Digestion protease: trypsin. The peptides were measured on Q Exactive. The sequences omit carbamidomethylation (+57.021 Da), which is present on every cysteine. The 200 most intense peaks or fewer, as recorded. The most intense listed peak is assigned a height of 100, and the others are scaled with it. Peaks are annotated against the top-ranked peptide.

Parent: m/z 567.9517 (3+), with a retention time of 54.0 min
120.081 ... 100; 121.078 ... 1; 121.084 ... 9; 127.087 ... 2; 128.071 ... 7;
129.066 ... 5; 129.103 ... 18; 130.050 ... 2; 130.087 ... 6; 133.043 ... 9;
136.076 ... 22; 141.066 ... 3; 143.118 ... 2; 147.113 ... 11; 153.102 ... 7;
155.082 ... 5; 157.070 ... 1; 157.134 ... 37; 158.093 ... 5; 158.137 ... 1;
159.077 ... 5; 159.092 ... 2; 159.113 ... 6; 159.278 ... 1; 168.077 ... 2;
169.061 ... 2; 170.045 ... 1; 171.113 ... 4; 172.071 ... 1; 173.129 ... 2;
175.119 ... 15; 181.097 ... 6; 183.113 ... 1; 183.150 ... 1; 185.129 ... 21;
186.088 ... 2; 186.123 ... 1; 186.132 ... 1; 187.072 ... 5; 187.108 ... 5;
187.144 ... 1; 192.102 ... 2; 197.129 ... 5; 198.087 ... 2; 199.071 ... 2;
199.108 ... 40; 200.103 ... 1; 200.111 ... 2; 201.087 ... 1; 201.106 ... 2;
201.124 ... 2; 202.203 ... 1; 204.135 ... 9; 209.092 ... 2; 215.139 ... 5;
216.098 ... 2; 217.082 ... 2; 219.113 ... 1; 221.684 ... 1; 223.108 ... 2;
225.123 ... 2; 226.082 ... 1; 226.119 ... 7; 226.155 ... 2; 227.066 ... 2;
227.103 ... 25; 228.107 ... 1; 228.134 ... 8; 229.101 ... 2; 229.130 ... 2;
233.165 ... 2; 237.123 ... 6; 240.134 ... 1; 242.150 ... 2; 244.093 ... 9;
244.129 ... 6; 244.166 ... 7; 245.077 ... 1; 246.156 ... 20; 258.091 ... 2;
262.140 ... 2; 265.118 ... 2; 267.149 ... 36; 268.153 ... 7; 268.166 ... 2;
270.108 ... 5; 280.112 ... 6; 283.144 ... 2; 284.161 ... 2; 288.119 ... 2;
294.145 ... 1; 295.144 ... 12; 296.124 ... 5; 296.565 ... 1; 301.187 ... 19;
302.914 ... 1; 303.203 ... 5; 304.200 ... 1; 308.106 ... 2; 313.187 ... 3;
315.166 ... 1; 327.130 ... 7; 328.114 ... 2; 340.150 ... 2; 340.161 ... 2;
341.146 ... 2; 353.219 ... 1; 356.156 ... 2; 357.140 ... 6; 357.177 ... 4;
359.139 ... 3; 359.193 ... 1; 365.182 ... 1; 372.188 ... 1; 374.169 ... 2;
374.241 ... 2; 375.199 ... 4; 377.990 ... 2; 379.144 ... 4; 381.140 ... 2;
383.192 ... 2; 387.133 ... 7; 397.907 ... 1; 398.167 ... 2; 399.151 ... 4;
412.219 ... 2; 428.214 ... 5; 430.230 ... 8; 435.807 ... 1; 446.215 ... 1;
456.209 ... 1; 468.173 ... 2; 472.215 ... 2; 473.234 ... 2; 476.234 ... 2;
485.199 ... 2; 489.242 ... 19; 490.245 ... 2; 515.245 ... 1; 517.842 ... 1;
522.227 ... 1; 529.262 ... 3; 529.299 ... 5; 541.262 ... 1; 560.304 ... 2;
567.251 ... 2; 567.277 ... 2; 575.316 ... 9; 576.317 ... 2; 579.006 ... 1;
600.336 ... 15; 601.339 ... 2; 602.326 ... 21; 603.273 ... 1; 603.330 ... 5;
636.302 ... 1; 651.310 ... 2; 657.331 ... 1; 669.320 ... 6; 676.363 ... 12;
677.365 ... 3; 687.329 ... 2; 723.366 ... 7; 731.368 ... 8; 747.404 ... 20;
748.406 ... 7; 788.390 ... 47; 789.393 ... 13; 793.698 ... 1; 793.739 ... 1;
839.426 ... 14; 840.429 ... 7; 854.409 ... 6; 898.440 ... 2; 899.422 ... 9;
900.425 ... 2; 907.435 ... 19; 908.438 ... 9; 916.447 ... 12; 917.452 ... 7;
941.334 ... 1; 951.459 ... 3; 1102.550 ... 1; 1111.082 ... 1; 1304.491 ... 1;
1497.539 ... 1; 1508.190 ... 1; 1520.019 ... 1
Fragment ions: a2 = 157.13 | y1-17 = 158.09 | a2+i = 158.14 | y1 = 175.12 | b2 = 185.13 | b2+i = 186.13 | y2-17 = 229.13 | y2 = 246.16 | internal DTA-18 = 270.11 | internal DTA = 288.12 | b3 = 313.19 | internal SVQ = 315.17 | internal LQD = 357.18 | internal TASV = 359.19 | internal SVQG = 372.19 | y3 = 375.20 | b4 = 428.21 | y4-17 = 472.22 | y4 = 489.24 | y4+i = 490.25 | b5 = 529.26 | y5 = 602.33 | y5+i = 603.33 | b7-18 = 669.32 | b7 = 687.33 | y6 = 731.37 | y7 = 788.39 | y7+i = 789.39 | y8-18 = 898.44 | y8-17 = 899.42 | y8-17+i = 900.43 | y8 = 916.45 | y8+i = 917.45 | y10 = 1102.55
Suggested sequence: ALQDTASVQGELNEAR
Chance of being right: 0.99
PTMs: none; Precursor mass error: +0.2 ppm; Matched intensity: 27%; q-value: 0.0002
Probable second peptide in the scan: FFYTGGSAVGK, 2+, precursor 567.28. Ions: y1 = 147.11 | y2 = 204.14 | b2 = 295.14 | y3 = 303.20 | y4 = 374.24 | y7 = 575.32 | y8 = 676.36 | y9 = 839.43